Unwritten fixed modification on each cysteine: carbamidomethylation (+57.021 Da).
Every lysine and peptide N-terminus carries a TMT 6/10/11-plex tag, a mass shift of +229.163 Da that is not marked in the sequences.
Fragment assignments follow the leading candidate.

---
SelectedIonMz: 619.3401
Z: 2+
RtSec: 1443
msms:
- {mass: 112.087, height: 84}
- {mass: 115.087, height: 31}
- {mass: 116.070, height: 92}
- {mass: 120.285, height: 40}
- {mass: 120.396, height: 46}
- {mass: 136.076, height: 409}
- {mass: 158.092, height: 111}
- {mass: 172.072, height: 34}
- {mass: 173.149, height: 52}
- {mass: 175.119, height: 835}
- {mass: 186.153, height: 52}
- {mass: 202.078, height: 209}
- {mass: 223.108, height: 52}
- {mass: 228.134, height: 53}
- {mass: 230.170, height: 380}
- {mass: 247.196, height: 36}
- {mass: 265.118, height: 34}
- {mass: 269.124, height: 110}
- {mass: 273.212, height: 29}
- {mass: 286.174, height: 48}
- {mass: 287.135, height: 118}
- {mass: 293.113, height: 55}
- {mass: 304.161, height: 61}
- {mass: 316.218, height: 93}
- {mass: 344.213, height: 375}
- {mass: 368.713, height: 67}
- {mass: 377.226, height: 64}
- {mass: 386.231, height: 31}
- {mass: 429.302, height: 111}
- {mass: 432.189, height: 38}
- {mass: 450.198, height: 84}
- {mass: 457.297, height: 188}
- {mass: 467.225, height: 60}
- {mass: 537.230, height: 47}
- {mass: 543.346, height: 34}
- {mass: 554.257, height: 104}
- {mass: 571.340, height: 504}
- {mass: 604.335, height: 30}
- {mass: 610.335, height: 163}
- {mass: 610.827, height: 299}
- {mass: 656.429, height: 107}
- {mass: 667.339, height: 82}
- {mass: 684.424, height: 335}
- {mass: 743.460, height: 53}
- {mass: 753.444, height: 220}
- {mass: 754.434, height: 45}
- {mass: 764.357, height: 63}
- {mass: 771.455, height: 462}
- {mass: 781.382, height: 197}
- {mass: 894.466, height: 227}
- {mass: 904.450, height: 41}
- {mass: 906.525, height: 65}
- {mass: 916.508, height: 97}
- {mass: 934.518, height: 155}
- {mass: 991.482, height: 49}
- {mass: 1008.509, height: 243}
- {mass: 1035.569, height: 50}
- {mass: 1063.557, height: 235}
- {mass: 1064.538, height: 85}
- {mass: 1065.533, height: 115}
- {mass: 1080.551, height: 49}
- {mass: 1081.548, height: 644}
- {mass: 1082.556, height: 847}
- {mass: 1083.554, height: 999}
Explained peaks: y1 at 175.119 | y2 at 304.161 | y3 at 467.225 | y4 at 554.257 | y5 at 667.339 | y6 at 781.382 | y7 at 894.466 | b1 at 344.213 | b2 at 457.297 | b3 at 571.340 | b4 at 684.424 | b5 at 771.455 | b6 at 934.518 | b7 at 1063.557 | y1-17 at 158.092 | y2-17 at 287.135 | y3-17 at 450.198 | y4-17 at 537.230 | y6-17 at 764.357 | b5-18 at 753.444 | b5-17 at 754.434 | b6-18 at 916.508 | a1 at 316.218 | a2 at 429.302 | a3 at 543.346 | a4 at 656.429 | a5 at 743.460 | a6 at 906.525 | a7 at 1035.569 | prec-18^2+ at 610.335 | prec-17^2+ at 610.827 | internal IN at 228.134 | internal YE-28 at 265.118 | internal YE at 293.113 | imm(R-17) at 112.087 | imm(Y) at 136.076 | cleaved tag at 230.170
Interpretation: NINLSYER
Estimated probability: 99%
Modified residues: only the fixed ones
Molecular formula: C51[13C]4H89N14[15N]O17
Explained intensity: 61%
Precursor neutral mass: 1236.666 Da

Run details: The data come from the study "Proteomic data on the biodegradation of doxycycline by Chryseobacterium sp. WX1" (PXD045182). The sample is from Chryseobacterium sp. P567. The sample: strain: WX1; material: cells; time: 24 h; medium: doxycycline degradation medium. Cleaved with trypsin. The spectra come from Orbitrap Exploris 480, and fragmentation was by HCD.